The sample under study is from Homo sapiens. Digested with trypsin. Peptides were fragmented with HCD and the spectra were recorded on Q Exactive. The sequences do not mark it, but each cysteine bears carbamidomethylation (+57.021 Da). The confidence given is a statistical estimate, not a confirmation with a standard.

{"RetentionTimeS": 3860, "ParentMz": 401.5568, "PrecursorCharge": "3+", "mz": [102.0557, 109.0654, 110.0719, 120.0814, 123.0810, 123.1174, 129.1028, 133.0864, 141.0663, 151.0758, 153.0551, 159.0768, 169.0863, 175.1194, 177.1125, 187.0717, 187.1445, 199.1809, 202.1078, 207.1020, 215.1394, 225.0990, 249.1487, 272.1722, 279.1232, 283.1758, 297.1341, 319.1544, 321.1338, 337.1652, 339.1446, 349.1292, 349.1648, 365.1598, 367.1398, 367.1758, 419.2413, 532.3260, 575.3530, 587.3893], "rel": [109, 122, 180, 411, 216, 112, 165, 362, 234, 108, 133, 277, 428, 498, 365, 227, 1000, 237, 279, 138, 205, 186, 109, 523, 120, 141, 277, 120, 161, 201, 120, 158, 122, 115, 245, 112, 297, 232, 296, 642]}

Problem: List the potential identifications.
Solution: GELEK(gg)LFPR
Probability: 0.99

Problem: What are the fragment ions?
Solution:
y1 175.1194
y2 272.1722
y3 419.2413
y4 532.3260
b2 187.0717
a2 159.0768
Imm-E 102.0557
Imm-F 120.0814

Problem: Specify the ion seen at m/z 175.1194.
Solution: Peak m/z 175.1194 -> y1: the last residue (R), charge 1+.

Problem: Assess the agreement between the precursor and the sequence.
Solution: By calculation the m/z is 401.5558, which means an error of +2.5 ppm.

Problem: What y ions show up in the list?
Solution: y1, y2, y3 and y4.

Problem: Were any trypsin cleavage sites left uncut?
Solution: Count: 0.